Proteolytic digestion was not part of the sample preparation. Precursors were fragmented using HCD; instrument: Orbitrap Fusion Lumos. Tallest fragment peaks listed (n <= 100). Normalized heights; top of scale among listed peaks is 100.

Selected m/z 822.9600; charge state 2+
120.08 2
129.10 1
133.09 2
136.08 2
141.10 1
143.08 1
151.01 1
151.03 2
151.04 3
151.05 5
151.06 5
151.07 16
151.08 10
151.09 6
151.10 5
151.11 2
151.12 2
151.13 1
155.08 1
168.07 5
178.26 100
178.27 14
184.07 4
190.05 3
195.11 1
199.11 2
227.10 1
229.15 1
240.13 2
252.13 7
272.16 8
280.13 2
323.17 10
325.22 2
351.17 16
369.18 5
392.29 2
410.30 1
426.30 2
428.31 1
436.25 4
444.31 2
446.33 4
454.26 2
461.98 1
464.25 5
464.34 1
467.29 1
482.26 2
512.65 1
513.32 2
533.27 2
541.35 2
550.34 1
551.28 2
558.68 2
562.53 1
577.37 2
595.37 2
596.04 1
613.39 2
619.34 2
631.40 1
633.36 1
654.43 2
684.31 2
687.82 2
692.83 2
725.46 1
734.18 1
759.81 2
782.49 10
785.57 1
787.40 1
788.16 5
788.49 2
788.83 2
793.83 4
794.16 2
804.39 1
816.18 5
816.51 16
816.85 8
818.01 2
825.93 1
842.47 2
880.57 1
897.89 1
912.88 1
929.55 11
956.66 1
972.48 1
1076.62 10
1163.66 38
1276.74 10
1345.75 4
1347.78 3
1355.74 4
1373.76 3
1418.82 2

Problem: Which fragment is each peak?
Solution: 272.16 (y3); 541.35 (y5); 654.43 (y6); 725.46 (y7); 782.49 (y8); 929.55 (y9); 1076.62 (y10); 1163.66 (y11); 1276.74 (y12); 1347.78 (y13); 1418.82 (y14); 227.10 (b2); 369.18 (b4); 482.26 (b5); 1373.76 (b13); 280.13 (b3-H2O); 351.17 (b4-H2O); 464.25 (b5-H2O); 551.28 (b6-H2O); 1355.74 (b13-H2O); 199.11 (a2); 454.26 (a5); 1345.75 (a13); 240.13 (PAA internal); 120.08 (F immonium)

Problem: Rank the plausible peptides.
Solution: EPAAISFFGALRIPGV, 99%